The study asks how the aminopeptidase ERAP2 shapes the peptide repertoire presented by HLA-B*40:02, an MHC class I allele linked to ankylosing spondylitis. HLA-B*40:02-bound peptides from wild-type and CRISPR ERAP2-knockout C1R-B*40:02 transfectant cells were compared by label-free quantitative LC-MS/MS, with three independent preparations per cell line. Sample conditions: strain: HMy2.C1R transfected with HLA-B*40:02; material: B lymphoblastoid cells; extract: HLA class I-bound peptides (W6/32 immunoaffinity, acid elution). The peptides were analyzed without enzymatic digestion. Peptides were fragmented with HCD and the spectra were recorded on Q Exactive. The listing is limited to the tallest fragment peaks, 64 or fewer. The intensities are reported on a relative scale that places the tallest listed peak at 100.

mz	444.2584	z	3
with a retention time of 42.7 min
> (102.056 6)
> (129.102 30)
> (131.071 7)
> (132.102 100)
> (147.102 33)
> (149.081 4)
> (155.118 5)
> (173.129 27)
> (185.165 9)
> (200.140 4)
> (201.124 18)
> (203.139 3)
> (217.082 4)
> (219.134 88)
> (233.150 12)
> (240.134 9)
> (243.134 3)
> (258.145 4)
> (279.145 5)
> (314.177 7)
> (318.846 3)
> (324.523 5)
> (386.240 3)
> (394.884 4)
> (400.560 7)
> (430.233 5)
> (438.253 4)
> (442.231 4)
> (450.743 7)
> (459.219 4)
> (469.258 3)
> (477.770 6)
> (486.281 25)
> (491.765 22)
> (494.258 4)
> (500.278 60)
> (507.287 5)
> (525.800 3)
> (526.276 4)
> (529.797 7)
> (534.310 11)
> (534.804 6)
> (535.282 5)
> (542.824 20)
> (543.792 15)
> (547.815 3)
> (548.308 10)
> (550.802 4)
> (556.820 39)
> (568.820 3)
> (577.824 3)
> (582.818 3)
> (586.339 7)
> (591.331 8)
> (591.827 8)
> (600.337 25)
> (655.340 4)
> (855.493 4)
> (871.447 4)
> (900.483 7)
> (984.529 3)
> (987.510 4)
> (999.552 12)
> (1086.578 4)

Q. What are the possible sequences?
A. KEKKEEQVISL
Assignment confidence: 99%

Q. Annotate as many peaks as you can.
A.
102.06,immonium E
132.10,y1
201.12,y2-H2O
219.13,y2
240.13,b2-H2O
258.15,b2
386.24,b3
438.25,precursor-H2O^3
442.23,b7-NH3^2
450.74,b7^2
491.77,b8-NH3^2
500.28,b8^2
547.82,b9-H2O^2
548.31,b9-NH3^2
556.82,b9^2
591.33,b10-H2O^2
591.83,b10-NH3^2
600.34,b10^2
900.48,b7
999.55,b8

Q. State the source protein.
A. Small ribosomal subunit protein uS11 (RPS14, P62263), residues 7 to 17.

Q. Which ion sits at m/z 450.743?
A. The peak at m/z 450.743 is assigned to b7^2, which represents the first 7 residues (KEKKEEQ), charge 2+.

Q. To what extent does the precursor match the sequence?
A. The m/z calculates to 444.2574, so the error is +2.2 ppm.

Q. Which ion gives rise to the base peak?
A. m/z 132.102 is assigned as y1, that is, the last residue (L), charge 1+.